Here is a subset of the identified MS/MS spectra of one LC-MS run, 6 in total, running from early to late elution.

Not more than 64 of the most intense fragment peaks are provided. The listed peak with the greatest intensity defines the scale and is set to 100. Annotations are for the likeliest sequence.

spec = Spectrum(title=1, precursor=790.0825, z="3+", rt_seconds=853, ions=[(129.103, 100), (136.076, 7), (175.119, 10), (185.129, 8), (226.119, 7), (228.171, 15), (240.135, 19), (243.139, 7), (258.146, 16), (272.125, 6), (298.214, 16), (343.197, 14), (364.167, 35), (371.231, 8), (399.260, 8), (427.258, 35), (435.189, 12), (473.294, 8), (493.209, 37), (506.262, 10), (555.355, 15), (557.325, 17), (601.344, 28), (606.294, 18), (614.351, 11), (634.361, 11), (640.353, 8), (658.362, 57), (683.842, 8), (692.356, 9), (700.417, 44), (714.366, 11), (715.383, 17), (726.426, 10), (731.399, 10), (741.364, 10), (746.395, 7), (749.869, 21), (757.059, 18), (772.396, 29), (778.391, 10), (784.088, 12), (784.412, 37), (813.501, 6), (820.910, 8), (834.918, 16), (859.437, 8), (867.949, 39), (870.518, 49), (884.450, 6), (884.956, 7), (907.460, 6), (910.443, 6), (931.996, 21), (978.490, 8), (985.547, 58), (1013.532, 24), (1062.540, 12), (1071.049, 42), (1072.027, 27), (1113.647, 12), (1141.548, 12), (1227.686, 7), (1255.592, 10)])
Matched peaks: 136.08 immonium Y; 175.12 y1; 228.17 b2; 343.20 b3; 427.26 y8-NH3^2; 473.29 y4; 506.26 b4; 557.33 y10^2; 601.34 y5; 614.35 y11^2; 634.36 b5; 683.84 b12-NH3^2; 692.36 b12^2; 700.42 y6; 714.37 y19^3; 731.40 y13^2; 741.36 b13-NH3^2; 749.87 b13^2; 757.06 y20^3; 778.39 b14^2; 784.09 precursor-H2O^3; 784.41 precursor-NH3^3; 813.50 y7; 834.92 b15^2; 859.44 y16-NH3^2; 867.95 y16^2; 870.52 y8; 884.45 b16^2; 884.96 b16^2+i; 907.46 b8; 932.00 y17^2; 978.49 b9; 985.55 y9; 1013.53 y18^2; 1062.54 y19-NH3^2; 1071.05 y19^2; 1113.65 y10; 1141.55 b10; 1227.69 y11; 1255.59 b11
Interpretation: VKDYKGSEAYNKDGIVQQAVR
Match probability: 99%
Next best: none in contention
Modified residues: none; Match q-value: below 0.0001; Residues the ladder does not order: G6-E8, Q18-V20

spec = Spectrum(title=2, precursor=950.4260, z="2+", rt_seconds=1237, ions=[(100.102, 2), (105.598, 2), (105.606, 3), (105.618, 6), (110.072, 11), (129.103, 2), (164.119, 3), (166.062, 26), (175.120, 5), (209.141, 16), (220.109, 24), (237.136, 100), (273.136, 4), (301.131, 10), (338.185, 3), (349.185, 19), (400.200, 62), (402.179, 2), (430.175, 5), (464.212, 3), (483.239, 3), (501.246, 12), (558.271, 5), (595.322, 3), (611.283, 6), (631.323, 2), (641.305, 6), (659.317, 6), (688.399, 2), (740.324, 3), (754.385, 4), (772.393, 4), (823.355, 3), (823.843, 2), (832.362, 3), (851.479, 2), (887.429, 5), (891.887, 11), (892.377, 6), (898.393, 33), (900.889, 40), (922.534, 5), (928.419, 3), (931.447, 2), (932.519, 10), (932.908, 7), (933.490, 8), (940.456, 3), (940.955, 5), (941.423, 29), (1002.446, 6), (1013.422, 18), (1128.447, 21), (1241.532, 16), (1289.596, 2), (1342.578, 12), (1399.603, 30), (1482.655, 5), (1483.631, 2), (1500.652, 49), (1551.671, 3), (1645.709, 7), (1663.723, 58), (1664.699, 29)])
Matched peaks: 110.07 immonium H; 175.12 y1; 209.14 a2; 237.14 b2; 273.14 HY-CO internal; 301.13 HY internal; 349.19 y3; 400.20 b3; 402.18 HYT internal; 464.21 y4; 483.24 b4-H2O; 501.25 b4; 558.27 b5; 611.28 y5; 631.32 a6; 641.31 b6-H2O; 659.32 b6; 740.32 y6; 754.39 b7-H2O; 823.36 y7-H2O; 823.84 y15-NH3^2; 832.36 y15^2; 887.43 b8; 891.89 y16-H2O^2; 892.38 y16-NH3^2; 898.39 y8; 900.89 y16^2; 941.42 precursor-H2O^2; 1002.45 b9; 1013.42 y9; 1128.45 y10; 1241.53 y11; 1342.58 y12; 1399.60 y13; 1482.66 y14-H2O; 1483.63 y14-NH3; 1500.65 y14; 1551.67 b14; 1645.71 y15-H2O; 1663.72 y15
Interpretation: VHYTGTLDDGTEFDSSR
Match probability: 99%
Next best: none in contention
Modified residues: none; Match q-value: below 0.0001; Residues the ladder does not order: G10-T11

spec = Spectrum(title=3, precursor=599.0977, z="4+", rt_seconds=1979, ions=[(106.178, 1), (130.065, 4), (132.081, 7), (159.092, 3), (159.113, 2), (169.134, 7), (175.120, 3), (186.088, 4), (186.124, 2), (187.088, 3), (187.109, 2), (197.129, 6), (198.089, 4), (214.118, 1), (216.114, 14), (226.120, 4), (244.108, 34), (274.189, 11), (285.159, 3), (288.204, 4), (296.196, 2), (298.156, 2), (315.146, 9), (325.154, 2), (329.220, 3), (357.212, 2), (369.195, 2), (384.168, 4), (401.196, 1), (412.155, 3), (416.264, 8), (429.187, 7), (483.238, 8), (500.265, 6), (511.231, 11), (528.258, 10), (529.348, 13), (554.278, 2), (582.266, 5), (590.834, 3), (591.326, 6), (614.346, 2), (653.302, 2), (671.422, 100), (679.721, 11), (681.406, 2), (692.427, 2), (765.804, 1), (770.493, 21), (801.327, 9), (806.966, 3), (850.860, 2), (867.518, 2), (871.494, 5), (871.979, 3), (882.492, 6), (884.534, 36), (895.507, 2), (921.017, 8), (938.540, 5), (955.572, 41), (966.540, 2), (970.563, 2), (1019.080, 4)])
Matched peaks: 159.11 a2; 175.12 y1; 187.11 b2; 226.12 b3-H2O; 274.19 y2; 329.22 a4; 357.21 b4; 614.35 y16^3; 679.72 y18^3; 692.43 y12^2; 806.97 y14^2; 871.49 y15^2; 921.02 y16^2; 970.56 y17^2; 1019.08 y18^2
Interpretation: VSGLPVVENDKLVGILTNRDVR
Match probability: 90%
Next best: none in contention
Modified residues: none; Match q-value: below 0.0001; Residues the ladder does not order: V1-S2, G3-L4, N9-D10, K11-D20
Probable co-eluting peptide: GWANVAALQLR [z=2] - 244.11 b2; 288.20 y2; 315.15 b3; 416.26 y3; 429.19 b4; 528.26 b5; 529.35 y4; 671.42 y6; 770.49 y7; 884.53 y8; 955.57 y9

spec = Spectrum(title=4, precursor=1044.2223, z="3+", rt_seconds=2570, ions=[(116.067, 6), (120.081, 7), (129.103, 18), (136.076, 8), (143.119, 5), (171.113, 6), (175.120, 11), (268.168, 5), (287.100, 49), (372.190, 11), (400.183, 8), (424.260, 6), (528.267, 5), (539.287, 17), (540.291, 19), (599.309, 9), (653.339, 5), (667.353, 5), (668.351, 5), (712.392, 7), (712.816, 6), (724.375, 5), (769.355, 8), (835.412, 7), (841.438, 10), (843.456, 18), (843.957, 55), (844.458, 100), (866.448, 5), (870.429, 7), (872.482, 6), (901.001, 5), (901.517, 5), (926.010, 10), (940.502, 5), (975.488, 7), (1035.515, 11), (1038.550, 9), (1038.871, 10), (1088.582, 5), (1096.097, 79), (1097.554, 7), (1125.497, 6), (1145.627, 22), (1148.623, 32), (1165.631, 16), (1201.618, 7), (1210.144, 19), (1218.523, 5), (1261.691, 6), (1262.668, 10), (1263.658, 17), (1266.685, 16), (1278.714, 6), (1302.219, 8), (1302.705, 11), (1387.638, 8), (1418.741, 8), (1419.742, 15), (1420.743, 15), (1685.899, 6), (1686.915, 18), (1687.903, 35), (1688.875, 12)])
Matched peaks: 136.08 immonium Y; 143.12 a2; 171.11 b2; 175.12 y1; 528.27 b5; 599.31 b6; 712.39 b7; 841.44 b8; 926.01 y16^2; 940.50 b9; 1038.55 precursor-NH3^3; 1096.10 y19^2; 1145.63 y20^2; 1165.63 b11; 1201.62 y21-NH3^2; 1210.14 y21^2; 1266.69 y22^2; 1302.22 y23^2
Interpretation: AVVEEALEVPQDYEVQLVLAIGHPAERR
Match probability: 90%
Next best: none in contention
Modified residues: none; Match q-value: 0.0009; Residues the ladder does not order: A1-V2, V3-E5, P10-Q11, Y13-R27

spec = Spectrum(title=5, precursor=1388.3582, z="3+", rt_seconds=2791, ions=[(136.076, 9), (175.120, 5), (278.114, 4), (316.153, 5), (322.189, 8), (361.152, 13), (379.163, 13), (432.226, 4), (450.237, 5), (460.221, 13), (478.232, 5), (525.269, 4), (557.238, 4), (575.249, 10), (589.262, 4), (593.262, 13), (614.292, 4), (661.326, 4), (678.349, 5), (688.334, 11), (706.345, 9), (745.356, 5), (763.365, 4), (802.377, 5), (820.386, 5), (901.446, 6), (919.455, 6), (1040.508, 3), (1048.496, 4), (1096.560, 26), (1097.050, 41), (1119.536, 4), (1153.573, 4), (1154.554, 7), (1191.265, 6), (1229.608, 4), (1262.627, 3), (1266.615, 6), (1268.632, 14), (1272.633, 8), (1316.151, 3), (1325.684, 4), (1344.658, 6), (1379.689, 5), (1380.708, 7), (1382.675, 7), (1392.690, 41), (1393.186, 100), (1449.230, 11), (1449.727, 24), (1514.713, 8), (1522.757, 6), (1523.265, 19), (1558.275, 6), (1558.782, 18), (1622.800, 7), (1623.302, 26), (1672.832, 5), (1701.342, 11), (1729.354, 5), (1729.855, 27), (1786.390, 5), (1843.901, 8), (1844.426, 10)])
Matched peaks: 136.08 immonium Y; 175.12 y1; 278.11 b3; 316.15 TVD internal; 322.19 y2; 361.15 b4-H2O; 379.16 b4; 450.24 a5; 460.22 b5-H2O; 478.23 b5; 575.25 b6-H2O; 593.26 b6; 614.29 y4; 678.35 a7; 688.33 b7-H2O; 706.35 b7; 745.36 b8-H2O; 763.37 b8; 802.38 b9-H2O; 820.39 b9; 901.45 b10-H2O; 919.46 b10; 1048.50 b11; 1096.56 y18^2; 1119.54 b12; 1266.62 b13; 1268.63 y10; 1379.69 b14; 1382.68 precursor-NH3^3; 1392.69 y24^2; 1393.19 y24^2+i; 1449.23 y25^2; 1449.73 y25^2+i; 1514.71 y12; 1522.76 y26^2; 1523.27 y26^2+i; 1558.28 y27^2; 1558.78 y27^2+i; 1622.80 y28^2; 1623.30 y28^2+i; 1729.35 y31^2
Interpretation: GGYTVDLGGVEAFLPGSHVDLRPVPDMDALVNQEYEFR
Match probability: 90%
Next best: none in contention
Modified residues: none; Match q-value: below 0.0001; Residues the ladder does not order: G1-Y3, P15-D20, L21-D26, M27-D28, A29-E34, Y35-E36

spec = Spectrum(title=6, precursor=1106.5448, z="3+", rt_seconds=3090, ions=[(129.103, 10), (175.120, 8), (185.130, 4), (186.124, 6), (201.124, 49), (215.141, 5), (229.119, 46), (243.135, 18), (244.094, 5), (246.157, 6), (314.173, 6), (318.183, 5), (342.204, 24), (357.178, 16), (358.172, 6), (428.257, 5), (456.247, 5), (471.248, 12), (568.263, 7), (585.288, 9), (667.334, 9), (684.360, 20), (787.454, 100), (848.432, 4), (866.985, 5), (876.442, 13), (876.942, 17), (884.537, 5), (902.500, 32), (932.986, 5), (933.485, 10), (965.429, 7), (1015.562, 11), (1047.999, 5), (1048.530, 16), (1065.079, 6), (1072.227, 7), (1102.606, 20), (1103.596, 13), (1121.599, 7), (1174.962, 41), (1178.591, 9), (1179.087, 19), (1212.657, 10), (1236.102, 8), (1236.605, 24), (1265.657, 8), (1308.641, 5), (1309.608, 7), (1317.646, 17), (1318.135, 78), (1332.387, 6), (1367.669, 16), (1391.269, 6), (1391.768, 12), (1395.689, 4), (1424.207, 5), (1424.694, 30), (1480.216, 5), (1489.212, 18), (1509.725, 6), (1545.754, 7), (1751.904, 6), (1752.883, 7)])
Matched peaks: 175.12 y1; 185.13 IA internal; 186.12 GK internal; 201.12 a2; 215.14 LE-CO internal; 229.12 b2; 243.14 LE internal; 244.09 EN internal; 246.16 y2; 342.20 b3; 357.18 LEN internal; 358.17 GGKD internal; 456.25 LENV internal; 471.25 b4; 568.26 b5-NH3; 585.29 b5; 667.33 b6-NH3; 684.36 b6; 787.45 y7; 876.44 y16^2; 876.94 y16^2+i; 932.99 y17^2; 933.49 y17^2+i; 1015.56 y9; 1102.61 y10; 1178.59 y21^2; 1179.09 y21^2+i; 1236.10 y22^2; 1236.61 y22^2+i; 1265.66 y11; 1308.64 y23-H2O^2; 1317.65 y23^2; 1424.21 y25^2; 1480.22 y26-NH3^2; 1509.73 y13; 1751.90 y16
Interpretation: DILENVYDNFTEIGGKDEYSIDPSMLIAR
Match probability: 99%
Next best: none in contention
Modified residues: none; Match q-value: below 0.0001; Residues the ladder does not order: D1-I2, N9-E12, G14-K16, D17-E18, I21-D22, P23-I27

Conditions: The study covers Nitratidesulfovibrio vulgaris str. Hildenborough and Methanococcus maripaludis S2. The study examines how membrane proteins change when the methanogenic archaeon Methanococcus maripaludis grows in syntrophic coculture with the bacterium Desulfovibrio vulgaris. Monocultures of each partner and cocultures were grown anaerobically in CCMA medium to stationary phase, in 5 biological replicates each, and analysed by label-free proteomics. Sample conditions: material: whole cells; medium: CCMA medium, anaerobic, 37 °C; time: stationary phase. The enzyme used for digestion was trypsin. Spectra from Orbitrap Exploris 480, fragmentation method HCD.